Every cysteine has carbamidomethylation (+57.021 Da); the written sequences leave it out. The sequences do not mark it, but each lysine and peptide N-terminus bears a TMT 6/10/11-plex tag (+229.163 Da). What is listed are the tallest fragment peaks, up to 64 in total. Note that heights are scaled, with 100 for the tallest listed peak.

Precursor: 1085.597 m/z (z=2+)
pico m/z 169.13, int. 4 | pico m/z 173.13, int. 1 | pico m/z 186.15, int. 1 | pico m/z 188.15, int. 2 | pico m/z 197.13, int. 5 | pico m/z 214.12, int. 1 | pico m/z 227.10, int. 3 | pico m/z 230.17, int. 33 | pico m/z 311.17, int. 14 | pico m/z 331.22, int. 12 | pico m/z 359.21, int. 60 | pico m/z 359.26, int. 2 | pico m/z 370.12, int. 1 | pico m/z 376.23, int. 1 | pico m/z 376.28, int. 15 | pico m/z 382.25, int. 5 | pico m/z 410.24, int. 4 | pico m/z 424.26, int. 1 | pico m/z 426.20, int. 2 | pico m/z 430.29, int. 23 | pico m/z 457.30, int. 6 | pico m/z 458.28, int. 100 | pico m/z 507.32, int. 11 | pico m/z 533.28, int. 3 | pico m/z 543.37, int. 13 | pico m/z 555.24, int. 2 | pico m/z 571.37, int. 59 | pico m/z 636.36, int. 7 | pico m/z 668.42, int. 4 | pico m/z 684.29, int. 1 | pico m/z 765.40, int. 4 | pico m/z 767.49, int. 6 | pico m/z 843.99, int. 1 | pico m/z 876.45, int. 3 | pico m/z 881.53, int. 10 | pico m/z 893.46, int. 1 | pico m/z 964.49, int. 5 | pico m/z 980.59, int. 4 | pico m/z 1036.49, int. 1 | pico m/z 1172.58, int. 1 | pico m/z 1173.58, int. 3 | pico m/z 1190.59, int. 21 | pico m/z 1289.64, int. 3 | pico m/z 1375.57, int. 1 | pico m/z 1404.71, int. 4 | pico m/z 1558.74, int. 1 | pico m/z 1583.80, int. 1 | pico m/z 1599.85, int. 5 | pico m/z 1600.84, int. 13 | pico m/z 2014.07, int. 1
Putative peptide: EVIPVNVPEAQEEMK
Conf.: 0.99
Calculated monoisotopic mass: 2169.1757 Da
Explained intensity: 89%
Cleavages seen: 13 of 14
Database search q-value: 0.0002
From protein: Bifunctional glutamate/proline--tRNA ligase (EPRS1, P07814)
Position in protein: 514-528
Organism: Homo sapiens
Neutral mass: 2169.179 Da
Order taken from the database: P8-E9
Peak identities: int(PV-CO) at 169.13, int(PV) at 197.13, int(VN) at 214.12, int(PE) at 227.10, tag ion at 230.17, int(PVN) at 311.17, a1 at 331.22, b1 at 359.21, y1 at 376.28, int(PVNV) at 410.24, int(IPVN) at 424.26, int(PEAQ) at 426.20, a2 at 430.29, b2 at 458.28, y2 at 507.32, a3 at 543.37, int(PEAQE) at 555.24, b3 at 571.37, y3 at 636.36, b4 at 668.42, int(PEAQEE) at 684.29, y4 at 765.40, b5 at 767.49, b6 at 881.53, y5 at 893.46, y6 at 964.49, b7 at 980.59, y8-H2O at 1172.58, y8-NH3 at 1173.58, y8 at 1190.59, y9 at 1289.64

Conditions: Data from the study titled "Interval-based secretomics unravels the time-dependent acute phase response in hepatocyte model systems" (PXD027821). The sample was taken from Homo sapiens. The sample: material: secretome (cell culture supernatant). Digestion of the proteins employed trypsin. The instrument was Q Exactive.